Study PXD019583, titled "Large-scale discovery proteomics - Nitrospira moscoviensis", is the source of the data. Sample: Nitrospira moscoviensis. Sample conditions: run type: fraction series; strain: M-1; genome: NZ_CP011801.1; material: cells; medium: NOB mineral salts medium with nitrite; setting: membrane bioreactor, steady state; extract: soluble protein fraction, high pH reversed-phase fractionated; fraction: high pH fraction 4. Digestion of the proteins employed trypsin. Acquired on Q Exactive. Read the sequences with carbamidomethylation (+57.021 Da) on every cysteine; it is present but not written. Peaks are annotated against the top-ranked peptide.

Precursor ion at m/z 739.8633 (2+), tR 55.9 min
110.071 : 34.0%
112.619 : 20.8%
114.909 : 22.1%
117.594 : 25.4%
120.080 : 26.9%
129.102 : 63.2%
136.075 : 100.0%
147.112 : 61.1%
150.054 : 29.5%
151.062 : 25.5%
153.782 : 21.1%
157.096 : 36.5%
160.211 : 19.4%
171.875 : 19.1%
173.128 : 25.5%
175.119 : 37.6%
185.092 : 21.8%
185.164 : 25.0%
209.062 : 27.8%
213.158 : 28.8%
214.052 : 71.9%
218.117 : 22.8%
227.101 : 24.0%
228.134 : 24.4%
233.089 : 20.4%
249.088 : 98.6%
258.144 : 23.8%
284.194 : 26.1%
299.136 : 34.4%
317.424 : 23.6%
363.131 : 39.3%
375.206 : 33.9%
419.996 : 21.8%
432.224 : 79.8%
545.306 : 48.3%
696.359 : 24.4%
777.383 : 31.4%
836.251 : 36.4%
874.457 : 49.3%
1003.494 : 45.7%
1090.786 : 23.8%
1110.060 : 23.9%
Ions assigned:
147.112	y1
375.206	y3
432.224	y4
545.306	y5
874.457	y8
1003.494	y9
249.088	b2
363.131	b3
129.102	y1-18
185.092	b2-64
Potential peptides:
* TM(ox)NLEVTELGPMK (confidence 99%)
Modifications: oxidation on M2; Formula: C62H107N15O22S2; Calculated mass: 1477.7157 Da; Intensity explained: 36%; Backbone bonds with an ion: 8 of 12; Protein match: Trigger factor (tig, A0A0K2G6S9); Residues: 2-14; Neutral mass: 1477.712 Da; Stretches of unproven order: T1-M2, V6-E8, P11-M12